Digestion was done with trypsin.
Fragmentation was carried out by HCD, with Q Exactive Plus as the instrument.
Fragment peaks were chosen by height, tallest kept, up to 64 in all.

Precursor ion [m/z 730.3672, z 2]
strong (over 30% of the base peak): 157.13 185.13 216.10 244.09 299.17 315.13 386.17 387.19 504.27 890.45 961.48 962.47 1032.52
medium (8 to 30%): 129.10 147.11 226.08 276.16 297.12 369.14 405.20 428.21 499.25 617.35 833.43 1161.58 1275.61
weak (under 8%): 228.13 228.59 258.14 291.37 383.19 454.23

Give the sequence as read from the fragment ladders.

For the precursor at m/z 730.3672 in charge state 2+, the neutral mass is 1458.720 Da.

y fragments, read from the C-terminus, starting with one water and one proton (19.018):
y1 147.11: +128.09 = K
y2 276.16: +129.05 = E
y3 405.20: +129.04 = E
y4 504.27: +99.07 = V
y5 617.35: +113.08 = L/I
y7 833.43: +216.08 = a gap that could be D + T, or E + S
y8 890.45: +57.02 = G
y9 961.48: +71.03 = A
y10 1032.52: +71.04 = A
y12 1275.61: +243.09 = a gap that could be D + Q, or E + N, or G + W
From the final y ion to the full peptide (MH+): 184.12 = a gap that could be A + L/I

b-ion ladder, read starting at the N-terminus, from a single proton (1.007):
b2 185.13: +184.12 = a gap that could be A + L/I
b3 299.17: +114.04 = N
b4 428.21: +129.04 = E
b5 499.25: +71.04 = A

The steps fix [184.12]NEAAG[216.08]LVEEK, where a mass stands for residues that they leave open. Any L could be I.

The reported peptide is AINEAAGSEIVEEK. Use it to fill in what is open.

AI accounts for the 184.12 gap (calc. 184.121).
SE accounts for the 216.08 gap (calc. 216.075).
Total: 1458.720 Da calculated, 1458.720 Da from the precursor.

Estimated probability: 99%
What each peak is: 147.11 -> y1+ | 276.16 -> y2+ | 405.20 -> y3+ | 504.27 -> y4+ | 617.35 -> y5+ | 833.43 -> y7+ | 890.45 -> y8+ | 961.48 -> y9+ | 1032.52 -> y10+ | 1275.61 -> y12+ | 185.13 -> b2+ | 299.17 -> b3+ | 428.21 -> b4+ | 499.25 -> b5+ | 129.10 -> y1-H2O+ | 258.14 -> y2-H2O+ | 387.19 -> y3-H2O+ | 157.13 -> a2+ | 216.10 -> AGS internal | 226.08 -> NE-H2O internal | 228.13 -> IN internal | 244.09 -> NE internal | 297.12 -> NEA-H2O internal | 315.13 -> NEA internal | 386.17 -> NEAA internal